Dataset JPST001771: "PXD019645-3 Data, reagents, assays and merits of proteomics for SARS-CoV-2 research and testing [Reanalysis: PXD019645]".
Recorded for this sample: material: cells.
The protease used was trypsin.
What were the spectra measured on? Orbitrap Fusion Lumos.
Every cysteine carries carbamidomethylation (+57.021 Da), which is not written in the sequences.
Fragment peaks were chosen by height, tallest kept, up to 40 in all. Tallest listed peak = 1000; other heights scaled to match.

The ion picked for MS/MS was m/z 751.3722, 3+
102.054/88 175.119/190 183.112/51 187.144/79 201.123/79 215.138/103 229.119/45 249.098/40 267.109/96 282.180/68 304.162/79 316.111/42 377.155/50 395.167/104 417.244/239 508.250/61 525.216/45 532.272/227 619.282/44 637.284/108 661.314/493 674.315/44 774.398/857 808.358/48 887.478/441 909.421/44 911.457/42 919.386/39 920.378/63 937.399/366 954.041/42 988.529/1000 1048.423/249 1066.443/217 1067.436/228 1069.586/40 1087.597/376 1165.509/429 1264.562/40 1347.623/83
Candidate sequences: {"EHQLENGEEVVTLLEDLER": "99%"}
PTMs: none; Molecular formula: C95H154N26O37; Theoretical neutral mass: 2251.0968 Da; Precursor error: -0.9 ppm; Backbone bonds with an ion: 15 of 18; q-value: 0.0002; Measured neutral mass: 2251.095 Da; Residues whose order the peaks leave open: E1-H2, E5-G7
Peak identities: 175.12: y1+, 304.16: y2+, 417.24: y3+, 532.27: y4+, 661.31: y5+, 774.40: y6+, 887.48: y7+, 988.53: y8+, 1087.60: y9+, 267.11: b2+, 395.17: b3+, 508.25: b4+, 808.36: b7+, 937.40: b8+, 1066.44: b9+, 1165.51: b10+, 1069.59: y9-H2O+, 249.10: b2-H2O+, 377.16: b3-H2O+, 619.28: b5-H2O+, 919.39: b8-H2O+, 920.38: b8-NH3+, 1048.42: b9-H2O+, 525.22: b9-NH3++, 1347.62: b12-H2O+, 674.32: b12-H2O++, 909.42: b16-H2O++, 102.05: a1+, 183.11: int. VT-H2O, 187.14: int. TL-CO, 201.12: int. VT, 215.14: int. TL, 229.12: int. EV, 316.11: int. GEE